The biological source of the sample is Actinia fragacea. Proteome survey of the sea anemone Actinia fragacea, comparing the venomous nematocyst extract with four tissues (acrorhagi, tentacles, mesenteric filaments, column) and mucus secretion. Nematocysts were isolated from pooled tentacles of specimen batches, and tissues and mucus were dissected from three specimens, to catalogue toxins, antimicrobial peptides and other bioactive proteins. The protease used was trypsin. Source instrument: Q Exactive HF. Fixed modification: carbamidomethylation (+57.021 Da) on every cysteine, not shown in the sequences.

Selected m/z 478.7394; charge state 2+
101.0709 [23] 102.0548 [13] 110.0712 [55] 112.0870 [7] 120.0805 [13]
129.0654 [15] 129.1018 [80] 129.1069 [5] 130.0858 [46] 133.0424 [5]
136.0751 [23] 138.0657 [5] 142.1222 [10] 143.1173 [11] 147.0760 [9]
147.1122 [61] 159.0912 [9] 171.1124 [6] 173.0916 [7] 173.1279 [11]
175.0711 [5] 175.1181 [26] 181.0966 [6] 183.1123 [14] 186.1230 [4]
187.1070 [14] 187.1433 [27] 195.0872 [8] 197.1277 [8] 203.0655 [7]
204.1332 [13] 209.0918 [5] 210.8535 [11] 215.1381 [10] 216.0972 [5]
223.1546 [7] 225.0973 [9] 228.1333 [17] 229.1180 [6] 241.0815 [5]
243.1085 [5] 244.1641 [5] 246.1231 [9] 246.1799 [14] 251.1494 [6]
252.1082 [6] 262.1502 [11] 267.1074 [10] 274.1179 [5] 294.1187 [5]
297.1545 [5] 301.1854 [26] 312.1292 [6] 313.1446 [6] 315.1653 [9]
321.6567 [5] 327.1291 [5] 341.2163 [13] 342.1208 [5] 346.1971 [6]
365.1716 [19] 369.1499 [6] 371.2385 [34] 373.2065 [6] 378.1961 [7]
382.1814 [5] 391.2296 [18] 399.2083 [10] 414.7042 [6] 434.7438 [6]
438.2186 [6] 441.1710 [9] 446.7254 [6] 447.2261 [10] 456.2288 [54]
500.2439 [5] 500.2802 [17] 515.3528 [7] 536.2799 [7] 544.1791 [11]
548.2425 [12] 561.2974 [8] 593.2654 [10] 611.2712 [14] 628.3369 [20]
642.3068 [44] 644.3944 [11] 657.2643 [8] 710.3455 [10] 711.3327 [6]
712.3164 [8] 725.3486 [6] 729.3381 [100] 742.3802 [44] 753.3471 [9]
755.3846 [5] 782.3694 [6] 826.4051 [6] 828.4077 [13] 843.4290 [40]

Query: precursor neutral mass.
Taking the proton mass 1.00728 off the m/z and then multiplying by 2 gives 955.464 Da.

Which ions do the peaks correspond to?
175.1181 [y1 +R]; 262.1502 [y2 +S]; 399.2083 [y3 +H]; 456.2288 [y4 +G]; 642.3068 [y5 +W]; 321.6567 [y5 2+]; 729.3381 [y6 +S]; 365.1716 [y6 2+]; 828.4077 [y7 +V]; 414.7042 [y7 2+]; 129.0654 [b2 +GA]; 228.1333 [b3 +V]; 315.1653 [b4 +S]; 382.1814 [y3-NH3]; 438.2186 [y4-H2O]; 313.1446 [y5-NH3 2+]; 711.3327 [y6-H2O]; 712.3164 [y6-NH3]; 297.1545 [b4-H2O]; 101.0709 [a2]; 110.0712 [imm H]; 112.0870 [imm R-NH3]; 159.0912 [imm W]

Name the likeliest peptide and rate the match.
GAVSWGHSR
Estimated probability: 99%

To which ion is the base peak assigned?
m/z 729.3381: y6, the last 6 residues (SWGHSR), charge 1+.

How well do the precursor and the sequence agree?
Calculation gives m/z 478.7385, hence an error of +1.9 ppm.

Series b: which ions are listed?
b2, b3 and b4.